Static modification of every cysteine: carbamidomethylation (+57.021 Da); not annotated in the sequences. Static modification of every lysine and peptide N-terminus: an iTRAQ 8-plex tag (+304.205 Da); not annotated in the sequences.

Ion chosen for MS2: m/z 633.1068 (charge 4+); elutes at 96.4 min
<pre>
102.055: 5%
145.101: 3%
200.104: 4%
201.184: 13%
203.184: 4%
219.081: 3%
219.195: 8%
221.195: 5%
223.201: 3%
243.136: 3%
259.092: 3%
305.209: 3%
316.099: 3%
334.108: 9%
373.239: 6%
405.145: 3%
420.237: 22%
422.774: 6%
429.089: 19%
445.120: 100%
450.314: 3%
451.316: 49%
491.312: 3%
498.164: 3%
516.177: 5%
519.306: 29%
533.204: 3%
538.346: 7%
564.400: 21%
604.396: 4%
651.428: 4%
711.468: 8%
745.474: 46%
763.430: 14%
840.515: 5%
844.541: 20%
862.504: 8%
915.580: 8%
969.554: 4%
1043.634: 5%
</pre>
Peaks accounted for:
imm E: 102.055
internal AQ: 200.104
internal M(ox)A: 219.081
internal LE: 243.136
internal EE: 259.092
cleaved tag: 305.209
internal GEM(ox)-18: 316.099
internal GEM(ox): 334.108
internal GEM(ox)A: 405.145
b1: 420.237
y1: 451.316
a2: 491.312
b2: 519.306
y2: 564.400
a3: 604.396
y3: 711.468
b4: 745.474
y4: 840.515
b5: 844.541
b6: 915.580
y5: 969.554
b7: 1043.634
Peptide: DVLLVAQGEM(ox)ALEEFLK
ID confidence: high
Precursor mass error: -1.6 ppm
Intensity explained: 55%
Bond coverage: 11 of 16
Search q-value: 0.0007
Measured neutral mass: 2528.398 Da

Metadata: Sampled organism(s): Rattus rattus. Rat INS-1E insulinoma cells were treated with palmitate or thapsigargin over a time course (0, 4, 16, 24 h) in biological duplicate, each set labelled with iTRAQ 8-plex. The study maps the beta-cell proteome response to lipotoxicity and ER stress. The protease used was trypsin. Instrument: LTQ Orbitrap Velos, HCD.